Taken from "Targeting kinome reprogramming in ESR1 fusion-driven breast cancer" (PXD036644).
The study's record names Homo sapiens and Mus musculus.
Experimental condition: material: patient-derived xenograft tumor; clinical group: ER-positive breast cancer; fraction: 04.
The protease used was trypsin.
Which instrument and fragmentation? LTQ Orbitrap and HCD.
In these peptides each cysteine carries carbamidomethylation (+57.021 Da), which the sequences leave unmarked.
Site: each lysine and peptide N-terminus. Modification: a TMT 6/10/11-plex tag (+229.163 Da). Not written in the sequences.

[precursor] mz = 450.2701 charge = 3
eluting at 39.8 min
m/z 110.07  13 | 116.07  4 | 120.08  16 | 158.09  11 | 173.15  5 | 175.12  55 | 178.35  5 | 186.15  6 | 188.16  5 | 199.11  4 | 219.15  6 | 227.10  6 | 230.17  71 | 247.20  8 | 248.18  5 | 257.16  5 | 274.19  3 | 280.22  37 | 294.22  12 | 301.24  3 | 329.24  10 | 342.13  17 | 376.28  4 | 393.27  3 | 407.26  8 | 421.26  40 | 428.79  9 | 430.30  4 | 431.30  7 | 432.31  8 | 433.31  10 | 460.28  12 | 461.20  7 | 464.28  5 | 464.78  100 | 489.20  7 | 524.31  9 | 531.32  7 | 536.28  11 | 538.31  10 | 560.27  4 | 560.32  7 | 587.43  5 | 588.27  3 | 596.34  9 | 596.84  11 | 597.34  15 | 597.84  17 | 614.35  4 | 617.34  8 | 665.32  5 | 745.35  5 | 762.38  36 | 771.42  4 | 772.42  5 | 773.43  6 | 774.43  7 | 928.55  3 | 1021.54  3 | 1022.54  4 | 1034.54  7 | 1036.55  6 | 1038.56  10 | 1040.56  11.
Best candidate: KPEDFVR
Confidence: firm
Mods: only the fixed ones | Calculated mass: 1347.7916 Da | Error: -2.3 ppm | Matched intensity: 57% | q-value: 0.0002 | Precursor neutral mass: 1347.788 Da | Residues the ladder does not order: none
Labelled peaks:
m/z 110.07  13 <?> | 116.07  4 <?> | 120.08  16 <Imm-F> | 158.09  11 <y1-NH3> | 173.15  5 <?> | 175.12  55 <y1> | 178.35  5 <?> | 186.15  6 <?> | 188.16  5 <?> | 199.11  4 <internal PE-CO> | 219.15  6 <?> | 227.10  6 <internal PE> | 230.17  71 <cleaved tag> | 247.20  8 <?> | 248.18  5 <?> | 257.16  5 <y2-NH3> | 274.19  3 <y2> | 280.22  37 <?> | 294.22  12 <b1^2> | 301.24  3 <?> | 329.24  10 <?> | 342.13  17 <internal PED> | 376.28  4 <?> | 393.27  3 <?> | 407.26  8 <b3^2> | 421.26  40 <y3> | 428.79  9 <?> | 430.30  4 <?> | 431.30  7 <?> | 432.31  8 <?> | 433.31  10 <?> | 460.28  12 <?> | 461.20  7 <?> | 464.28  5 <?> | 464.78  100 <b4^2> | 489.20  7 <internal PEDF> | 524.31  9 <?> | 531.32  7 <?> | 536.28  11 <y4> | 538.31  10 <b5^2> | 560.27  4 <?> | 560.32  7 <?> | 587.43  5 <b1> | 588.27  3 <internal PEDFV> | 596.34  9 <?> | 596.84  11 <?> | 597.34  15 <?> | 597.84  17 <?> | 614.35  4 <?> | 617.34  8 <?> | 665.32  5 <y5> | 745.35  5 <y6-NH3> | 762.38  36 <y6> | 771.42  4 <?> | 772.42  5 <?> | 773.43  6 <?> | 774.43  7 <?> | 928.55  3 <b4> | 1021.54  3 <?> | 1022.54  4 <?> | 1034.54  7 <?> | 1036.55  6 <?> | 1038.56  10 <?> | 1040.56  11 <?>.